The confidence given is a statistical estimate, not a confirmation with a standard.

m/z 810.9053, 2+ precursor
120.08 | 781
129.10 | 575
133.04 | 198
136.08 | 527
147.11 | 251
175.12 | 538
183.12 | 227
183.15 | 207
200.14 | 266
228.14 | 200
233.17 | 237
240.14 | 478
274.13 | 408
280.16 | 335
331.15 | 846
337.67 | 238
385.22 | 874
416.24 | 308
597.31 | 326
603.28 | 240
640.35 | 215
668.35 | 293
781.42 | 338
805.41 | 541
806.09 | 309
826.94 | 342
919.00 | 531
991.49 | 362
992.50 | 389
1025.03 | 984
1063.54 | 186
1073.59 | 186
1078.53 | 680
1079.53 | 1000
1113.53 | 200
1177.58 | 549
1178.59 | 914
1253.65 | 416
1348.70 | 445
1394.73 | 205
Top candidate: LC[+57.0215]GIVSWGTGC[+57.0215]ALAR, 99%
PTMs: carbamidomethylation on C2 and carbamidomethylation on C11; Formula: C69H113N21O20S2; Calculated monoisotopic mass: 1619.7912 Da; Intensity explained: 22%; Backbone bonds with an ion: 6 of 14; Taxon: Mus musculus
Fragment matches: 175.12 = y1; 805.41 = y8; 991.49 = y9; 1078.53 = y10; 274.13 = b2; 331.15 = b3; 992.50 = y9 isotope

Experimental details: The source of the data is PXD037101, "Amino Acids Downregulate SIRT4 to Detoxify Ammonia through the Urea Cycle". organism=Mus musculus. Proteins were digested with trypsin. Instrument: Orbitrap Fusion Lumos, HCD.